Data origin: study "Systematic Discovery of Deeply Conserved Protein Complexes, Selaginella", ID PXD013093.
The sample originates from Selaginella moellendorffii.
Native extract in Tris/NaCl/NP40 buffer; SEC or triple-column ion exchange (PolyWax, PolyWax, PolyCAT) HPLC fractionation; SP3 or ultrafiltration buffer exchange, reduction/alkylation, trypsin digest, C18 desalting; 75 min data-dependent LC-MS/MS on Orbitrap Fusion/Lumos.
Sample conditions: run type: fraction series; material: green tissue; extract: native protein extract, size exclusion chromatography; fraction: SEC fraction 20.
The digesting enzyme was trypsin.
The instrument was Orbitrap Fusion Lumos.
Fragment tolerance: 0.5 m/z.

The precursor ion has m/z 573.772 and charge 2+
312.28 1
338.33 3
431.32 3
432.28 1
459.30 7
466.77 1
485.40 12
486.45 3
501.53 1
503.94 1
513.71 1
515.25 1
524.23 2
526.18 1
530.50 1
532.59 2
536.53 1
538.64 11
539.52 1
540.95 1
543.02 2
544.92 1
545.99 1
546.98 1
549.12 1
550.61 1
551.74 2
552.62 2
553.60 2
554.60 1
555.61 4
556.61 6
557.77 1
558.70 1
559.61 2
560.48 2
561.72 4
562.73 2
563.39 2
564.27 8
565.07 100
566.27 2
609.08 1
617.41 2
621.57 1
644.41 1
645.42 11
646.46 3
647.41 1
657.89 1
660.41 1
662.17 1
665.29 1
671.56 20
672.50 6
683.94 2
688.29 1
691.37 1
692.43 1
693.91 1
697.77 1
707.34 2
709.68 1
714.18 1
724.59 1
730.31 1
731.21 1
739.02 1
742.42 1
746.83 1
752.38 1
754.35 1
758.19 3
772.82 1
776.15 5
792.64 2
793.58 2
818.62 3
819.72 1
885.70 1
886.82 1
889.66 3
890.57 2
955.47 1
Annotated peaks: 338.33 (y2), 485.40 (y3), 671.56 (y4), 818.62 (y5), 889.66 (y6), 459.30 (b4-NH3), 645.42 (b5-NH3), 792.64 (b6-NH3), 565.07 (prec-H2O²⁺), 486.45 (y3+i), 646.46 (b5-NH3+i), 672.50 (y4+i), 819.72 (y5+i), 890.57 (y6+i)
Assignment: QEAFWFYR
Confidence: 99%
Competing matches: none in contention
Molecular formula: C57H71N13O13
Calculated mass: 1145.5294 Da
Matched intensity: 58%
Backbone bonds with an ion: 5 of 7
Measured neutral mass: 1145.529 Da
Residues the ladder does not order: Q1-E2, Y7-R8